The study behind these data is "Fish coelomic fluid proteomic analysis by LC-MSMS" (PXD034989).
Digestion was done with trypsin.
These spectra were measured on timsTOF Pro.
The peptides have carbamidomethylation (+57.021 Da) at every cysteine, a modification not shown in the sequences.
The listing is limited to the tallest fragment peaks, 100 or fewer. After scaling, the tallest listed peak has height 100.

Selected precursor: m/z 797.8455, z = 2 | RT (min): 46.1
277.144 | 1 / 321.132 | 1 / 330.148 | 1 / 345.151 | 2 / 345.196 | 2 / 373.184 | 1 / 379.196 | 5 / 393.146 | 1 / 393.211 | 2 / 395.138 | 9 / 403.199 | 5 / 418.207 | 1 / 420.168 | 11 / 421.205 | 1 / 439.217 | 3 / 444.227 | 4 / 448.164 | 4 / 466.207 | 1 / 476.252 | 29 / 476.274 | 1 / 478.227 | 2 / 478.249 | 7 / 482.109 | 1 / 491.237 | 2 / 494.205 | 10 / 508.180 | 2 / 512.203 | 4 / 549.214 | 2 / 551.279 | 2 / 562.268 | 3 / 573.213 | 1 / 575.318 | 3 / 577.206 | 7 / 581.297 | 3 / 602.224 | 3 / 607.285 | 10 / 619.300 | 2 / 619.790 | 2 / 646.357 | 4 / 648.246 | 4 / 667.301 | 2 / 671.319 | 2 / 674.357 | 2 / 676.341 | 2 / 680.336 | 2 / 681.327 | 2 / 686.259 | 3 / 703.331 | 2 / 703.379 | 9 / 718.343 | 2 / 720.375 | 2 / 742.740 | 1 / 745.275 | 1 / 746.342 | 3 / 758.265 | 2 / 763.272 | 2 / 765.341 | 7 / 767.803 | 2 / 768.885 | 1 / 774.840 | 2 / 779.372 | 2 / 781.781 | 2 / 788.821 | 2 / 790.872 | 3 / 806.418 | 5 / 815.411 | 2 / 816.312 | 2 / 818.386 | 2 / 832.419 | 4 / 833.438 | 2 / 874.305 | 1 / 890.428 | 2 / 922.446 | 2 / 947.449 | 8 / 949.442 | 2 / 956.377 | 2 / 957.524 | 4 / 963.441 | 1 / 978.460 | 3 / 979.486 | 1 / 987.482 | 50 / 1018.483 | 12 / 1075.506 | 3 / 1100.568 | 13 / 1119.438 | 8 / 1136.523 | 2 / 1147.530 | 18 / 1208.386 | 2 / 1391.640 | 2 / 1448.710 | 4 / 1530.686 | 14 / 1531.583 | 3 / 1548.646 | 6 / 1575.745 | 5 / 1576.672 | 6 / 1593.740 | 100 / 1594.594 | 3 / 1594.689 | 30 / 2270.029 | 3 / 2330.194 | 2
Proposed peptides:
* GM(+15.99)GWEADEGAVPMTK - 99%
Mods: oxidation on M2; Error: -2.4 ppm; Intensity explained: 30%; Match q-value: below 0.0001; Order not shown by the fragments: G1-G3, M13-K15
Explained peaks: 330.148 is internal-PMT, 379.196 is y3, 420.168 is a4, 448.164 is b4, 476.252 is y4, 549.214 is a5, 575.318 is y5, 577.206 is b5, 646.357 is y6, 648.246 is b6, 667.301 is y12^2, 703.379 is y7, 763.272 is b7, 832.419 is y8, 874.305 is b8-H2O, 947.449 is y9, 956.377 is b10-CH4SO, 1018.483 is y10, 1119.438 is b11, 1147.530 is y11, 1594.689 is precursor